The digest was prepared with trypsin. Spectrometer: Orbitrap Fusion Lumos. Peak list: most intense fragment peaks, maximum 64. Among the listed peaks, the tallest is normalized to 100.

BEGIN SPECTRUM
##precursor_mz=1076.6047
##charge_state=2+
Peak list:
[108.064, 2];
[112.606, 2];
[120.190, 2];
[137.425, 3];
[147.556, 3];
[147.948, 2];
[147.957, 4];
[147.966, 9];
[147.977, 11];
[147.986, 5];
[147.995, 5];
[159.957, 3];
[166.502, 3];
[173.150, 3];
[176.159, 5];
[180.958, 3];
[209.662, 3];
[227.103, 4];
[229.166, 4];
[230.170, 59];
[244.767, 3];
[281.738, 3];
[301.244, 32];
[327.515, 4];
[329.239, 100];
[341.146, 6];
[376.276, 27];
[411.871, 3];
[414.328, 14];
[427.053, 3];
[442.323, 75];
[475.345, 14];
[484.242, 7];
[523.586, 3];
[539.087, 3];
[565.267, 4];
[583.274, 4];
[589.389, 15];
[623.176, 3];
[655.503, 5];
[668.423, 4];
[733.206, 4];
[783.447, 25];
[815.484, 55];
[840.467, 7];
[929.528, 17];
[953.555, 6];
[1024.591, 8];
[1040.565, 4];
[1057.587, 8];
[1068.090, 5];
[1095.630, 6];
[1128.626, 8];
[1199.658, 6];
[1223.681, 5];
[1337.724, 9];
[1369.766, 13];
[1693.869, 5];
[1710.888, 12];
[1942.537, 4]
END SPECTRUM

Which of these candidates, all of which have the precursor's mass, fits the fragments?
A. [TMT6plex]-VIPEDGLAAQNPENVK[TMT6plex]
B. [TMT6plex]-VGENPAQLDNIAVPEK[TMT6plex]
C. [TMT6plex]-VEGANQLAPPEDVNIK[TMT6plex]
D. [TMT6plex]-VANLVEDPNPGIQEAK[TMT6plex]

Option: A; peptide: [TMT6plex]-VIPEDGLAAQNPENVK[TMT6plex].

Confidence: 99%
Assigned peaks:
  329.239 b1
  442.323 b2
  230.170 whole tag
  815.484 y5
  301.244 a1
  376.276 y1
  783.447 b5
  929.528 y6
  589.389 y3
  414.328 a2
  475.345 y2
  1369.766 y11
  1710.888 y14
  1337.724 b11
  1024.591 b8
  1128.626 y8
  1057.587 y7
  840.467 b6
  341.146 internal-NPE
  953.555 b7
  1199.658 y9
  1095.630 b9
  1693.869 y14-NH3
  1068.090 p-NH3++
  1223.681 b10
  227.103 internal-PE
  583.274 internal-PEDGLA
  1040.565 y7-NH3
  668.423 b4